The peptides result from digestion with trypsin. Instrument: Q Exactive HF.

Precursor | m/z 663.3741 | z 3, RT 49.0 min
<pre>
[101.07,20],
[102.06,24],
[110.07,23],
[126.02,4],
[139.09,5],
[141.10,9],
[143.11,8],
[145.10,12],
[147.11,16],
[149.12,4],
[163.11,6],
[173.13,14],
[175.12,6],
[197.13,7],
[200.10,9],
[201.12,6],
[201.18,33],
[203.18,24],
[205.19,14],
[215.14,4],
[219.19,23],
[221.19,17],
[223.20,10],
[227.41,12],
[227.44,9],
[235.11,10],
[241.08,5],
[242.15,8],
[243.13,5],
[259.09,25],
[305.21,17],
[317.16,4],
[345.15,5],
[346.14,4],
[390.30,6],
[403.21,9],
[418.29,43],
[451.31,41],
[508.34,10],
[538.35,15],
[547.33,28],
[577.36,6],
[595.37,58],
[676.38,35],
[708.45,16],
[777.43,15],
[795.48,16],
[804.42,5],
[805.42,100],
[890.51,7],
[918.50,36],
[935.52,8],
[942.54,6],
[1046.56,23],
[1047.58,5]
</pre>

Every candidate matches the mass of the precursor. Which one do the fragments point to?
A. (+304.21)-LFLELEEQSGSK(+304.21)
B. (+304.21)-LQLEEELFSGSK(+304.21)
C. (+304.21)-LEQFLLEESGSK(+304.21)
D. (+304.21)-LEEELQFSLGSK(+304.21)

Select D ((+304.21)-LEEELQFSLGSK(+304.21)). The matched b and y ions number 4 for A, 6 for B, 5 for C and 12 for D.

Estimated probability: 99%
Explained peaks:
m/z 805.42: b4
m/z 595.37: y3
m/z 418.29: b1
m/z 451.31: y1
m/z 918.50: b5
m/z 676.38: b3
m/z 547.33: b2
m/z 259.09: internal EE
m/z 102.06: Imm-E
m/z 1046.56: b6
m/z 101.07: Imm-Q
m/z 305.21: cleaved tag
m/z 795.48: y5
m/z 708.45: y4
m/z 538.35: y2
m/z 173.13: internal SL-CO
m/z 235.11: internal FS
m/z 890.51: a5
m/z 942.54: y6
m/z 577.36: y3-H2O
m/z 201.12: internal SL
m/z 390.30: a1
m/z 243.13: internal EL
m/z 241.08: internal EE-H2O